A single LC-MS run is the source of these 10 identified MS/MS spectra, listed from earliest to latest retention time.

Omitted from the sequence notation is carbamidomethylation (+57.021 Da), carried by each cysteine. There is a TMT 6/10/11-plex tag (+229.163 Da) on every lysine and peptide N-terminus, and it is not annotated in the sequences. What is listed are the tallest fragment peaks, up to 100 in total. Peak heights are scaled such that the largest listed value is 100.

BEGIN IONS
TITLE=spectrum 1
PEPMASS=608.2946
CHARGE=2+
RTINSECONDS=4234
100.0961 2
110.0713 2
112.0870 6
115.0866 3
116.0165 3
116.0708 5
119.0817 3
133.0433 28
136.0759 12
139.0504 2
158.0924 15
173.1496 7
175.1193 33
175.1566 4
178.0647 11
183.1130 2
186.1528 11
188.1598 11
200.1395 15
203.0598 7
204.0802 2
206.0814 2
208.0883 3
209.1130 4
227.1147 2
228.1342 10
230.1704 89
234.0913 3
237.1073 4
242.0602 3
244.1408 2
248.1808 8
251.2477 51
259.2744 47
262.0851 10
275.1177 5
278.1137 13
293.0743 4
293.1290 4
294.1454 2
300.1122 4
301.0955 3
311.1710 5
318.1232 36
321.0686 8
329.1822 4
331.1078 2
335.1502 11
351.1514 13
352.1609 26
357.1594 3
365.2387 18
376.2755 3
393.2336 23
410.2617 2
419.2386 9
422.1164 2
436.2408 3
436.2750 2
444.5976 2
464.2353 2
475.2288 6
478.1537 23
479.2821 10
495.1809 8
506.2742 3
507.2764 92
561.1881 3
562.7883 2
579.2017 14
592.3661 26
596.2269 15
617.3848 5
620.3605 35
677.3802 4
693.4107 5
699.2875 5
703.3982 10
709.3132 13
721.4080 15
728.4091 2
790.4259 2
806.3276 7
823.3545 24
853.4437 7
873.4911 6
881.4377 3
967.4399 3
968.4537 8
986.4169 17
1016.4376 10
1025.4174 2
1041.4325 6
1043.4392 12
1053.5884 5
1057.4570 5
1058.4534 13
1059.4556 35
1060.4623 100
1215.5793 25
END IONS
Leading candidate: YNITCCR
Estimated confidence: secure, 99%
Peak annotations:
112.0870 → Imm-R-NH3
133.0433 → Imm-C(cam)
136.0759 → Imm-Y
158.0924 → y1-NH3
175.1193 → y1
230.1704 → tag ion
311.1710 → int NIT-H2O
318.1232 → y2-NH3
329.1822 → int NIT
335.1502 → y2
365.2387 → a1
393.2336 → b1
422.1164 → int TCC
478.1537 → y3-NH3
479.2821 → a2
495.1809 → y3
507.2764 → b2
579.2017 → y4-NH3
592.3661 → a3
596.2269 → y4
620.3605 → b3
693.4107 → a4
703.3982 → b4-H2O
709.3132 → y5
721.4080 → b4
806.3276 → y6-NH3
823.3545 → y6
853.4437 → a5
881.4377 → b5
1215.5793 → precursor

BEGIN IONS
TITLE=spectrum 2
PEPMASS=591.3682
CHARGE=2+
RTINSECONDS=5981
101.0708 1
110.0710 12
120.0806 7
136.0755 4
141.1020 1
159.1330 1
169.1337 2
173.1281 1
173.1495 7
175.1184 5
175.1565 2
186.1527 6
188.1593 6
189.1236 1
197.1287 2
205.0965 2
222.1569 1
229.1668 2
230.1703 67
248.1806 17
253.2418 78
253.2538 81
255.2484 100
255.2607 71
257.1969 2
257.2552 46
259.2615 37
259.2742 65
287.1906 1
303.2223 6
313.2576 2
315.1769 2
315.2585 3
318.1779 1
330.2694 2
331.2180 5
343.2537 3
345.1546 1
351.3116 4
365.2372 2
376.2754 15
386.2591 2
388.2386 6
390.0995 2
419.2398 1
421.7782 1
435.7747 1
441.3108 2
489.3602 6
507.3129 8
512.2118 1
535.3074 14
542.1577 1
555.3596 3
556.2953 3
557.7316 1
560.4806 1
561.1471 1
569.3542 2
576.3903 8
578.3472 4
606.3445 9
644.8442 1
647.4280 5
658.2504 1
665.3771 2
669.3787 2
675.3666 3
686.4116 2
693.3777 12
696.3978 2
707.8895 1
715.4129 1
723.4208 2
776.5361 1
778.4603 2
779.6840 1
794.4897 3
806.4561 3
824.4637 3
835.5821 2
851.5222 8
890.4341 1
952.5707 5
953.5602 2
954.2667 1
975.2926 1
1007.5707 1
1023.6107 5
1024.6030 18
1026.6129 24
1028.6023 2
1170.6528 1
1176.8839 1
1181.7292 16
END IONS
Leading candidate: TGFASLK
Estimated confidence: probable, 90%
Peak annotations:
120.0806 → Imm-F
230.1703 → tag ion
303.2223 → a1
331.2180 → b1
376.2754 → y1
388.2386 → b2
489.3602 → y2
507.3129 → a3
535.3074 → b3
576.3903 → y3
578.3472 → a4
606.3445 → b4
647.4280 → y4
665.3771 → a5
675.3666 → b5-H2O
693.3777 → b5
778.4603 → a6
794.4897 → y5
806.4561 → b6
851.5222 → y6
1181.7292 → precursor

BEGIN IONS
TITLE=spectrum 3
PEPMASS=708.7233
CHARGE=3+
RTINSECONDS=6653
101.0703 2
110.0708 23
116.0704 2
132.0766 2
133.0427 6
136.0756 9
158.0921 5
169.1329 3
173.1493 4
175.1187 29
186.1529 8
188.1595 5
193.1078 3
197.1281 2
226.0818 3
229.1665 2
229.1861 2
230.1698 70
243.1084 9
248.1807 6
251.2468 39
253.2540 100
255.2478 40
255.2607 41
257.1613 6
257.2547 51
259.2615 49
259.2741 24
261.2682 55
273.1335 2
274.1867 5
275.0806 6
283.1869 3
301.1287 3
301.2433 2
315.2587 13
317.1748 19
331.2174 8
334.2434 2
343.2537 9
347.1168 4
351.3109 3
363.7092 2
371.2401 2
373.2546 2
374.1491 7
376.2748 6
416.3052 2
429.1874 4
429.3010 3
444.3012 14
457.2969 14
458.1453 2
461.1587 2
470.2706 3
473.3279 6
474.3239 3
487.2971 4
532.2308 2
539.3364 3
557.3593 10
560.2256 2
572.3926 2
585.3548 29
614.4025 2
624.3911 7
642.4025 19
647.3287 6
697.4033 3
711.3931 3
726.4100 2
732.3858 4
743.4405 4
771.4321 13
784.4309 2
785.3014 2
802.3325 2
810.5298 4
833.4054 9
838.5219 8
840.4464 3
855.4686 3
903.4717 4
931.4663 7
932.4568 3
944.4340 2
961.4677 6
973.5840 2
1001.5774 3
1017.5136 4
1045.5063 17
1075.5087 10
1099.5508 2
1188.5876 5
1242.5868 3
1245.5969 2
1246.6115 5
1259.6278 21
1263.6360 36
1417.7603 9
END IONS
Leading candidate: TLPTPVYHMASSAYK
Estimated confidence: probable, 90%
Peak annotations:
110.0708 → Imm-H
136.0756 → Imm-Y
230.1698 → tag ion
331.2174 → b1
376.2748 → y1
416.3052 → a2
444.3012 → b2
539.3364 → y2
614.4025 → a4
624.3911 → b4-H2O
642.4025 → b4
697.4033 → y4
784.4309 → y5
810.5298 → a6
838.5219 → b6
855.4686 → y6
973.5840 → a7
1001.5774 → b7
Another precursor seems to contribute: LNQWCNVVR [z=2] - y1 175.1187, y2 274.1867, y3 373.2546, b2 457.2969, y4 487.2971, b3 585.3548, y5 647.3287, b4 771.4321, y6 833.4054, b5 931.4663, y7 961.4677, b6 1045.5063, y8 1075.5087

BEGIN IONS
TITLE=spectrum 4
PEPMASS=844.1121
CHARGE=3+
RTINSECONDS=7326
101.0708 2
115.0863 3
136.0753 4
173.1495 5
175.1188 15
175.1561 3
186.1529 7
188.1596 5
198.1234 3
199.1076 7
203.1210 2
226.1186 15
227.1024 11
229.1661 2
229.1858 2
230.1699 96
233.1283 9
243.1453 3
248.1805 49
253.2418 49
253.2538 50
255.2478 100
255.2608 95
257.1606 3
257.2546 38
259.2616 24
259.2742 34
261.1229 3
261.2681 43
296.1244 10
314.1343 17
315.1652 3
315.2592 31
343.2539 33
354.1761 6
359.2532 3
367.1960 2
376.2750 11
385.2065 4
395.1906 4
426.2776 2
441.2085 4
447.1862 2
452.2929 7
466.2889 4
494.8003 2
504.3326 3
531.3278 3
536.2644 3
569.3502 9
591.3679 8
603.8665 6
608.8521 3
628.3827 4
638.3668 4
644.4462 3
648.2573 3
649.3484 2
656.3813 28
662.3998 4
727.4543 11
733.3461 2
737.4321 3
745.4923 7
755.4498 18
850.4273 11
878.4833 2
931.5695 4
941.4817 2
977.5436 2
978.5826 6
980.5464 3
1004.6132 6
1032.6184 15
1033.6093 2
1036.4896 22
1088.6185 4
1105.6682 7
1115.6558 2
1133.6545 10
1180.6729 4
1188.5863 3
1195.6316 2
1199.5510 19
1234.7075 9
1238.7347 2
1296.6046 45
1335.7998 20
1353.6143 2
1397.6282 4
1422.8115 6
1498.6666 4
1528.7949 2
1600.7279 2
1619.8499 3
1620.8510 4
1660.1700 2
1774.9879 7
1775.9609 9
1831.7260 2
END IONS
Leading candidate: GKTWTTTPYGESNLMMVR
Estimated confidence: secure, 99%
Peak annotations:
136.0753 → Imm-Y
175.1188 → y1
203.1210 → y3(2+)
230.1699 → tag ion
257.1606 → y2-NH3
466.2889 → b4(2+)
536.2644 → y4
608.8521 → b7-H2O(2+)
644.4462 → b2
649.3484 → y5
745.4923 → b3
850.4273 → y7
931.5695 → b4
941.4817 → b13(2+)
1032.6184 → b5
1036.4896 → y9
1105.6682 → a6
1115.6558 → b6-H2O
1133.6545 → b6
1199.5510 → y10
1234.7075 → b7
1296.6046 → y11
1397.6282 → y12
1498.6666 → y13

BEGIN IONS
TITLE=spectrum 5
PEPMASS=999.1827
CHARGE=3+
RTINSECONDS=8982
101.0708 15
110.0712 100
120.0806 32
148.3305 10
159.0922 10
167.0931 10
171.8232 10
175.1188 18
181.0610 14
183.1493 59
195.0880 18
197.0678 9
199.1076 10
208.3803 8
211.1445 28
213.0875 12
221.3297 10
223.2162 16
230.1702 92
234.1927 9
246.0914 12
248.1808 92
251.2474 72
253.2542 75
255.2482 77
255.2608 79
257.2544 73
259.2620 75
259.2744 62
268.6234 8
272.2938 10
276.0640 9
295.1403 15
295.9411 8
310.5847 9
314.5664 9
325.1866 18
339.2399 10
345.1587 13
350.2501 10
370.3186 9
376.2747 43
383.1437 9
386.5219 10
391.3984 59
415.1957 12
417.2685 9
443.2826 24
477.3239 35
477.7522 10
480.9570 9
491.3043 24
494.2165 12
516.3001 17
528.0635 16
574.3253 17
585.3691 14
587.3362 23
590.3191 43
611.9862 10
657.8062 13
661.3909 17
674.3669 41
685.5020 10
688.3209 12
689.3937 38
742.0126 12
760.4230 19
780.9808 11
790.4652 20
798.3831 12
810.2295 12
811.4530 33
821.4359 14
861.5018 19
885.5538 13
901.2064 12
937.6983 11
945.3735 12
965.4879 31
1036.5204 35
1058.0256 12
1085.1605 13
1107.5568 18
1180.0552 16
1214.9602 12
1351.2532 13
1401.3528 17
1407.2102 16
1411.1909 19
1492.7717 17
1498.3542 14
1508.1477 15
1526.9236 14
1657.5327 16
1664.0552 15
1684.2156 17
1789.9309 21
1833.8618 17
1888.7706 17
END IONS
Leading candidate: NTAASFSGAACTVNPTLQNAWLDK
Estimated confidence: probable, 90%
Peak annotations:
101.0708 → Imm-Q
120.0806 → Imm-F
159.0922 → Imm-W
230.1702 → tag ion
376.2747 → y1
417.2685 → a2
491.3043 → y2
516.3001 → b3
587.3362 → b4
674.3669 → b5
790.4652 → y4
821.4359 → b6
861.5018 → y5
965.4879 → b8
1036.5204 → b9
1107.5568 → b10

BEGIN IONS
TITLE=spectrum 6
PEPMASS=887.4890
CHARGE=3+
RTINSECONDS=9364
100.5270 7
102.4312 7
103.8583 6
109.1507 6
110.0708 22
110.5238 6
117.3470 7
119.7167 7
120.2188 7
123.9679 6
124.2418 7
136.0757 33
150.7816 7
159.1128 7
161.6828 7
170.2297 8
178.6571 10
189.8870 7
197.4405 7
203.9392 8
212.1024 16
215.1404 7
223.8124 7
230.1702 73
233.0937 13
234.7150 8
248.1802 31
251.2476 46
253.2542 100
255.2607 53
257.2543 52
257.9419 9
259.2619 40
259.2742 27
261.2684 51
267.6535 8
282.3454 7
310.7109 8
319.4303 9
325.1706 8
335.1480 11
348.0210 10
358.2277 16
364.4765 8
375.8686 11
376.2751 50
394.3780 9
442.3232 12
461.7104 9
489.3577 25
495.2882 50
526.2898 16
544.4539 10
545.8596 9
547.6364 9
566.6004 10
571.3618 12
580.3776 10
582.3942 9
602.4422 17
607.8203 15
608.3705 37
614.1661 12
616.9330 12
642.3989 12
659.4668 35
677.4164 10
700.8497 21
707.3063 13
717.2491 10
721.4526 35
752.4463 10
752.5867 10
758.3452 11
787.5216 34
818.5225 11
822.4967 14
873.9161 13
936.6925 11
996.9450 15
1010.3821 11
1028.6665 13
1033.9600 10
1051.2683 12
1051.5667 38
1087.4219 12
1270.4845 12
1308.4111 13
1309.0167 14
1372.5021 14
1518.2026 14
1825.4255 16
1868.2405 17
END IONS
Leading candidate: QHLLTGGDYGETMAAVQGLLK
Estimated confidence: secure, 99%
Peak annotations:
110.0708 → Imm-H
136.0757 → Imm-Y
230.1702 → tag ion
358.2277 → b1
376.2751 → y1
489.3577 → y2
495.2882 → b2
526.2898 → b8(2+)
580.3776 → a3
602.4422 → y3
607.8203 → b9(2+)
608.3705 → b3
659.4668 → y4
700.8497 → b11(2+)
721.4526 → b4
787.5216 → y5
822.4967 → b5
1028.6665 → y8
1051.5667 → b8

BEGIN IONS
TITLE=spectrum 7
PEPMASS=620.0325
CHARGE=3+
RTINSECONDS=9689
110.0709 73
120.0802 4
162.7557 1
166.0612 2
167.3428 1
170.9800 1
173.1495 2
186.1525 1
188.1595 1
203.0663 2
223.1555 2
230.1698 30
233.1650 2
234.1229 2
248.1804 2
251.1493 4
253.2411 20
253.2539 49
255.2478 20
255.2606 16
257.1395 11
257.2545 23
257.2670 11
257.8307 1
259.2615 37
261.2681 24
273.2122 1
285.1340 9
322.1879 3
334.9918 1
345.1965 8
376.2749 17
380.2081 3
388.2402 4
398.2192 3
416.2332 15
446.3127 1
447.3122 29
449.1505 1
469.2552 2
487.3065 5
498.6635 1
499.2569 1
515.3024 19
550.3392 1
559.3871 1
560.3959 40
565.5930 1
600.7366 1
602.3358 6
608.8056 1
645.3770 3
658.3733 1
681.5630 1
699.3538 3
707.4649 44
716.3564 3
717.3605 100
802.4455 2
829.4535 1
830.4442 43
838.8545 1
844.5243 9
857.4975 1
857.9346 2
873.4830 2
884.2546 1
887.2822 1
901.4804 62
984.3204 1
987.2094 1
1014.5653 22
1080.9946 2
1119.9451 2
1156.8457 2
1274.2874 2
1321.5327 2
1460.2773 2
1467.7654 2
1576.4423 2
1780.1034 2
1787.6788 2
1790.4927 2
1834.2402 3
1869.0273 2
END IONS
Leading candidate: DAVSDLALHFLAK
Estimated confidence: secure, 99%
Peak annotations:
110.0709 → Imm-H
120.0802 → Imm-F
203.0663 → int SD
223.1555 → int LH-CO
230.1698 → tag ion
251.1493 → int LH
257.1395 → int HF-CO
285.1340 → int HF
322.1879 → int ALH
345.1965 → b1
376.2749 → y1
388.2402 → a2
398.2192 → b2-H2O
416.2332 → b2
447.3122 → y2
469.2552 → int ALHF
487.3065 → a3
515.3024 → b3
560.3959 → y3
602.3358 → b4
699.3538 → b5-H2O
707.4649 → y4
717.3605 → b5
802.4455 → a6
830.4442 → b6
844.5243 → y5
873.4830 → a7
901.4804 → b7
1014.5653 → b8

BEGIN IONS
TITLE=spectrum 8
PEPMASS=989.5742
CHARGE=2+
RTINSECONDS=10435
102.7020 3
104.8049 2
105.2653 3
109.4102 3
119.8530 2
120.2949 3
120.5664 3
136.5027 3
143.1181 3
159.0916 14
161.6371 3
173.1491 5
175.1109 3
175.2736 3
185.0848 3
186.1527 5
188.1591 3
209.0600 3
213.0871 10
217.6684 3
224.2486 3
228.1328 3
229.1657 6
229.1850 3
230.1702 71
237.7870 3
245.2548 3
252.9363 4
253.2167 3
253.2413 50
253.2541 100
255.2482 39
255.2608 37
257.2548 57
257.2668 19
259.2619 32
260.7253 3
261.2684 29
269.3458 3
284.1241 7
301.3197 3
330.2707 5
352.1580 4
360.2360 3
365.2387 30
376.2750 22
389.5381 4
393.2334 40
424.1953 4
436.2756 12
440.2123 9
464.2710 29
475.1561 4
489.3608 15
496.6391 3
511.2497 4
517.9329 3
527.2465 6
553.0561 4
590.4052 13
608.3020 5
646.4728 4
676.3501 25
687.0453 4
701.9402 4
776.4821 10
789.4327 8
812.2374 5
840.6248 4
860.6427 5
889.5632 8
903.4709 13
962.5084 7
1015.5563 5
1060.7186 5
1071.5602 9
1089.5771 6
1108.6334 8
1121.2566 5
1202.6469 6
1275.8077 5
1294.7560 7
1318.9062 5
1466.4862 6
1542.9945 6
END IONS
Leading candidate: YAPDLNSVIWTIK
Estimated confidence: secure, 99%
Peak annotations:
159.0916 → Imm-W
230.1702 → tag ion
284.1241 → int APD
365.2387 → a1
376.2750 → y1
393.2334 → b1
436.2756 → a2
440.2123 → int PDLN
464.2710 → b2
489.3608 → y2
527.2465 → int PDLNS
590.4052 → y3
676.3501 → b4
776.4821 → y4
789.4327 → b5
889.5632 → y5
903.4709 → b6
1071.5602 → b8-H2O
1089.5771 → b8
1202.6469 → b9

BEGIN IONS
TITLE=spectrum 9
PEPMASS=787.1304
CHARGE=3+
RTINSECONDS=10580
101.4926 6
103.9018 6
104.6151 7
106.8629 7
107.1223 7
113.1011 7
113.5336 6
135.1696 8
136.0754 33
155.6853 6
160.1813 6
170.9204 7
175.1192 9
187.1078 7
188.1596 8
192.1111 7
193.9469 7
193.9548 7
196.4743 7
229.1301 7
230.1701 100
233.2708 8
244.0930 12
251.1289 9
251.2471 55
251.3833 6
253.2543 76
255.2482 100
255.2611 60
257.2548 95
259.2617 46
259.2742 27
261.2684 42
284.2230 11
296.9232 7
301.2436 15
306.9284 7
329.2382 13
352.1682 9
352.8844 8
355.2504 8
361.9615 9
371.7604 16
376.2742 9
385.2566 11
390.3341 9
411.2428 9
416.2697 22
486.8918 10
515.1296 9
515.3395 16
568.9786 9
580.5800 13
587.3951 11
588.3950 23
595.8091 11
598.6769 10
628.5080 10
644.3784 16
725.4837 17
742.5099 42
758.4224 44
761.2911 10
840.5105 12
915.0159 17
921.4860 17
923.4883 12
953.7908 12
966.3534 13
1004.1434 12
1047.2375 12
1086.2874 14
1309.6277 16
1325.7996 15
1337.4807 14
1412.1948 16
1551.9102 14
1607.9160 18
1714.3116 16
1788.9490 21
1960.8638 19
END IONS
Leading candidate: VSVENYLNQLLDPIRK
Estimated confidence: secure, 99%
Peak annotations:
136.0754 → Imm-Y
230.1701 → tag ion
301.2436 → a1
329.2382 → b1
371.7604 → y4(2+)
376.2742 → y1
416.2697 → b2
515.3395 → b3
644.3784 → b4
725.4837 → y4-NH3
742.5099 → y4
758.4224 → b5
840.5105 → y5-NH3
921.4860 → b6
1325.7996 → y9

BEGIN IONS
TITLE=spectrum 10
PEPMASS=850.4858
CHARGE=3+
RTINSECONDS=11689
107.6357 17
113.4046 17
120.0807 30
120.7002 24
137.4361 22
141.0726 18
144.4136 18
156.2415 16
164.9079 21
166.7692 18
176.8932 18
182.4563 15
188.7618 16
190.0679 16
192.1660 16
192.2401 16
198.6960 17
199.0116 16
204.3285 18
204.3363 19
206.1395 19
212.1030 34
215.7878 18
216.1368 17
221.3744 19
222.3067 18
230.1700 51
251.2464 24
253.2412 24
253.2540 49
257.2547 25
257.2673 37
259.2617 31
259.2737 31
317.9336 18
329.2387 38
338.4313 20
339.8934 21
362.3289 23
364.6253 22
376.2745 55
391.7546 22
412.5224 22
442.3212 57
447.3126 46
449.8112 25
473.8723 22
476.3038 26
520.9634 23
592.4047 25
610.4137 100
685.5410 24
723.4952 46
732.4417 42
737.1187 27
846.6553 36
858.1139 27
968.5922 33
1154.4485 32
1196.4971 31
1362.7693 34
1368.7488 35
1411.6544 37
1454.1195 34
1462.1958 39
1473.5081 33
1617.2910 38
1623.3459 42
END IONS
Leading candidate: VLPALQTVDFGVSNFGDLAK
Estimated confidence: probable, 90%
Peak annotations:
120.0807 → Imm-F
230.1700 → tag ion
329.2387 → b1
376.2745 → y1
442.3212 → b2
447.3126 → y2
592.4047 → b4-H2O
610.4137 → b4
723.4952 → b5
732.4417 → y5

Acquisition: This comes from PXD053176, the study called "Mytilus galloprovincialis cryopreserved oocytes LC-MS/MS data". Material from Mytilus galloprovincialis was analysed. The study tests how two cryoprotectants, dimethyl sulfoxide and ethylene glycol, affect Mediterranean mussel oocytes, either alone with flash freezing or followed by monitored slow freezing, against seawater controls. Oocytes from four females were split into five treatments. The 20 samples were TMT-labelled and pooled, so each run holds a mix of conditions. The sample: material: oocytes; multiplexed conditions: seawater control, DMSO 1.5 M, ethylene glycol 1.5 M, each cryoprotectant with flash freezing or monitored slow freezing; fraction: 7. For digestion, trypsin was used. Run on LTQ Orbitrap Elite.